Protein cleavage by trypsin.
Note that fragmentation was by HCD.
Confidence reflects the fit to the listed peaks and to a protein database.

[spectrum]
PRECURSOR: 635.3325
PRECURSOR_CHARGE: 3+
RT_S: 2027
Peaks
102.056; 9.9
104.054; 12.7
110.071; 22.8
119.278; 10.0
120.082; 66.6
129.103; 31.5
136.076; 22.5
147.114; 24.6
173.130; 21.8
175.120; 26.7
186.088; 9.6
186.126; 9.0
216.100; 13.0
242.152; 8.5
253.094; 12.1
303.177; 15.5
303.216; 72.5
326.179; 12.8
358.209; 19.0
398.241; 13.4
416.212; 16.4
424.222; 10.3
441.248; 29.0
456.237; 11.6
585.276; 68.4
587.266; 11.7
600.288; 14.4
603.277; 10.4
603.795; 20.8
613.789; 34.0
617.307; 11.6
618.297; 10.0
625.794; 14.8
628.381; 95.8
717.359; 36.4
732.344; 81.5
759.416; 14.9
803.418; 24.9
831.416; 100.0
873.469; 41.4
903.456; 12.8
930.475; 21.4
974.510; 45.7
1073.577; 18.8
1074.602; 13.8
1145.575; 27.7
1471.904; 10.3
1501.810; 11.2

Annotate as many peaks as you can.
175.120 [y_1 +R], 303.216 [y_2 +K], 628.381 [y_5 +PLD], 759.416 [y_6 +M], 873.469 [y_7 +N], 974.510 [y_8 +T], 1073.577 [y_9 +V], 456.237 [b_4], 585.276 [b_5 +E], 732.344 [b_6 +F], 831.416 [b_7 +V], 416.212 [b_7++], 930.475 [b_8 +V], 1145.575 [b_10 +TN], 803.418 [a_7], 186.088 [internal-AN], 216.100 [internal-TN], 102.056 [Imm-E], 104.054 [Imm-M], 120.082 [Imm-F]

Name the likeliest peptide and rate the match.
RANNEFVVTNMPLDKR
Conf.: almost certain

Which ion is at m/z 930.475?
m/z 930.475 is assigned as b_8, that is, the first 8 residues (RANNEFVV), charge 1+.